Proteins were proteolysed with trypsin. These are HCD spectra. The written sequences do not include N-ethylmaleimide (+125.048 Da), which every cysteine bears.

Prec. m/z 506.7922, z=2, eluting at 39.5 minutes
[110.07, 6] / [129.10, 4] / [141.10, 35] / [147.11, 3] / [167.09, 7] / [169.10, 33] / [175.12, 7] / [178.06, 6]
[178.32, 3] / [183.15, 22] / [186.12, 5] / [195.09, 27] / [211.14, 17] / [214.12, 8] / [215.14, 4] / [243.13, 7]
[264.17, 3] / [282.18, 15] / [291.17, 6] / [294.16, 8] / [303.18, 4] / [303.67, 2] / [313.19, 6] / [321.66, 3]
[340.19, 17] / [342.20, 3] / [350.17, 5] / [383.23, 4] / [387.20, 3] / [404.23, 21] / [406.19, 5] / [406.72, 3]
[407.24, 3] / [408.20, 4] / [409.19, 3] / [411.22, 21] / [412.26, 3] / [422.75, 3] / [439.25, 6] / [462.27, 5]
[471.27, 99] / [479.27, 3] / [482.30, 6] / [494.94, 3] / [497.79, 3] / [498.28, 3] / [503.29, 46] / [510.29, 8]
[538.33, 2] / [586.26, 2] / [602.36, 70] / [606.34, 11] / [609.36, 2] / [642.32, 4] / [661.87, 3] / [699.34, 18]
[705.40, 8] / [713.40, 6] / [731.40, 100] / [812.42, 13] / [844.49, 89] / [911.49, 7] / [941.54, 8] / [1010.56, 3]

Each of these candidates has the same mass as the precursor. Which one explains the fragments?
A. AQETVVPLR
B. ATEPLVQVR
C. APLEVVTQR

Choose C, APLEVVTQR. Match counts for b and y ions: 4 for A, 3 for B and 15 for C.

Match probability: 99%
Ions assigned: 731.40 = y6, 471.27 = y8++, 844.49 = y7, 602.36 = y5, 503.29 = y4, 141.10 = a2, 169.10 = b2, 183.15 = int(PL-CO), 411.22 = b4, 404.23 = y3, 340.19 = int(PLE), 211.14 = int(PL), 282.18 = b3, 510.29 = b5, 941.54 = y8, 175.12 = y1, 243.13 = int(LE), 439.25 = int(PLEV), 713.40 = y6-H2O, 482.30 = a5, 462.27 = y8-H2O++, 215.14 = int(LE-CO), 303.18 = y2, 383.23 = a4, 498.28 = precursor-NH3++, 342.20 = int(LEV), 264.17 = b3-H2O, 422.75 = y7++, 387.20 = y3-NH3, 497.79 = precursor-H2O++, 538.33 = int(PLEVV), 609.36 = b6
Further peaks fit a co-eluting peptide: GHVNVVVIGHVDSGK (3+, m/z 506.28): 147.11 = y1, 195.09 = b2, 291.17 = y3, 294.16 = b3, 406.19 = y4, 408.20 = b4, 606.34 = b6, 642.32 = y6, 699.34 = y7, 705.40 = b7, 812.42 = y8, 911.49 = y9, 1010.56 = y10